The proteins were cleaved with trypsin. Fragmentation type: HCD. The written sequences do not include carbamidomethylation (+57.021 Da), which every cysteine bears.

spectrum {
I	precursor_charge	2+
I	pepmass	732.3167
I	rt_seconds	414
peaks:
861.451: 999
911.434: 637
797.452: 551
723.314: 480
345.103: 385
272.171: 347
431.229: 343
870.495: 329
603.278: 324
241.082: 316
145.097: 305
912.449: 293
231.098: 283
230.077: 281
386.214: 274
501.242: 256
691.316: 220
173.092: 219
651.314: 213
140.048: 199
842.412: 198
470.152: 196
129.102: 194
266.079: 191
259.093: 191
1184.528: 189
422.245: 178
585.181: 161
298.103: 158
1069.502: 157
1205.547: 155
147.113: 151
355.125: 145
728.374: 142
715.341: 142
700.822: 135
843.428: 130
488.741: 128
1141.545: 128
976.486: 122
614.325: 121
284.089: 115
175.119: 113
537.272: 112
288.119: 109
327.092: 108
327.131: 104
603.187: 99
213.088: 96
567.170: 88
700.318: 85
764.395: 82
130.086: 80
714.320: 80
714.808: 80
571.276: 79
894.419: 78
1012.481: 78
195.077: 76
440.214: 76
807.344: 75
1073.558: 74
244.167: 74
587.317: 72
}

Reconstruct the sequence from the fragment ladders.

For precursor m/z 732.3167 and charge 2+: neutral mass 1462.619 Da.

y-ion ladder, read starting at the C-terminus, from H2O plus a proton (19.018):
y1 147.113: +128.095 = K
y3 422.245: +275.132 = a gap (could be F + Q, or K + M(+15.99), in either order)
y4 537.272: +115.027 = D
y5 651.314: +114.042 = N
y6 764.395: +113.081 = L/I
y7 861.451: +97.056 = P
y8 976.486: +115.035 = D
y(n) 1205.547: +229.061 = a gap (could be D + N, in either order)
From: last y ion; to: whole peptide (MH+); difference: 258.08 = possibly E + E

We read the b series from the N-terminus, starting from a proton (1.007):
b2 259.093: +258.086 = possibly E + E
b(n) 603.187: +344.094 = residues left unassigned

From these steps alone: [258.086 Da][229.061 Da]DPLND[275.132 Da]K. L = Leu or Ile.

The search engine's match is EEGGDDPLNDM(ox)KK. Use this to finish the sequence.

EE weighs 258.085, for the gap of 258.086.
GGD weighs 229.070, for the gap of 229.061.
M(ox)K weighs 275.130, for the gap of 275.132.
Calculated mass 1462.625 Da; observed 1462.619 Da.

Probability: 0.99
Labelled peaks: 129.102: y1-H2O; 130.086: y1-NH3; 147.113: y1; 213.088: DP internal; 230.077: ND internal; 231.098: a2; 241.082: b2-H2O; 259.093: b2; 288.119: a3; 298.103: b3-H2O; 345.103: GGDD internal; 355.125: b4-H2O; 422.245: y3; 431.229: y7++; 440.214: DPLN internal; 470.152: b5-H2O; 488.741: y8++; 537.272: y4; 571.276: y11-CH4SO++; 585.181: b6-H2O; 587.317: y5-CH4SO; 603.187: b6; 603.278: y11++; 651.314: y5; 700.318: p-CH4SO++; 700.822: p-CH4SO++ isotope; 715.341: PLNDM(ox)K internal; 723.314: p-H2O++; 764.395: y6; 797.452: y7-CH4SO; 861.451: y7; 976.486: y8; 1141.545: y11-CH4SO; 1205.547: y11